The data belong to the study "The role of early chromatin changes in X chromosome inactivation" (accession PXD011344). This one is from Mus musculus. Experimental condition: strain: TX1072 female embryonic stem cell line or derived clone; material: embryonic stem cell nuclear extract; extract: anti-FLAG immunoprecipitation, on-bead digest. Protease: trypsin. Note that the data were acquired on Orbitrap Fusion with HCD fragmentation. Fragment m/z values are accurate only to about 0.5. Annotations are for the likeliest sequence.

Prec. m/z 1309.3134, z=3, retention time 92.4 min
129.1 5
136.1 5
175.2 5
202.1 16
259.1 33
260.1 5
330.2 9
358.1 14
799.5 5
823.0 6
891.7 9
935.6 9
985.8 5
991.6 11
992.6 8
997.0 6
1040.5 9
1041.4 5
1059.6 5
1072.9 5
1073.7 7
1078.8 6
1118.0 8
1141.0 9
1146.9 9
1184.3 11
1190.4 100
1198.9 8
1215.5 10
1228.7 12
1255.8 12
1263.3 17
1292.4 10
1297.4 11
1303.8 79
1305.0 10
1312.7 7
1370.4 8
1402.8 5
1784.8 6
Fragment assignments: 129.1 y1-H2O, 202.1 b2, 259.1 b3, 330.2 a4, 358.1 b4, 823.0 y14++, 891.7 y15++, 991.6 y17++, 1059.6 y9, 1072.9 b20++, 1073.7 b10, 1118.0 b30+++, 1141.0 b21++, 1146.9 y20-NH3++, 1184.3 y31-H2O+++ or y31-NH3+++, 1198.9 y21++ or b32+++, 1312.7 y23++, 1370.4 y24++, 1402.8 y12, 1784.8 y31++
Interpretation: NSGVPDDIFKLDDLSVLDLSHNQLTECPRELENAK selected as M+1 [unlikely] / NSGVPDDIFKLDDLSVLDLSHNQ(deam)LTECPRELENAK [unlikely] / NSGVPDDIFKLDDLSVLDLSHN(deam)QLTECPRELENAK [unlikely]